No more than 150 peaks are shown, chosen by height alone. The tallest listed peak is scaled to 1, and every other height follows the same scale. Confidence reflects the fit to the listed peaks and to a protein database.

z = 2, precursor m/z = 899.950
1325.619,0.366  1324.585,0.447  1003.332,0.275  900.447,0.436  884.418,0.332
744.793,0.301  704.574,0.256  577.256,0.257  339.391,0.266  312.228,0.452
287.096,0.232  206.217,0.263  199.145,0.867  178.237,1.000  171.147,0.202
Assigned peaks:
171.147: a2
199.145: b2
312.228: b3
1324.585: y11
Ranking:
- VVLYPSDENLIDYMK (about even, 60%)
Observed mass: 1797.885 Da

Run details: Species in the dataset: Spodoptera frugiperda and Trichoplusia ni. Sample conditions: strain: High Five; material: cells; extract: tryptic peptides, high pH reversed-phase prefractionated; method: MaxQuant Andromeda peak list, HCD FTMS. Proteins were cut into peptides with trypsin. Fragment m/z values are singly charged equivalents where a charge could be assigned, and as recorded otherwise.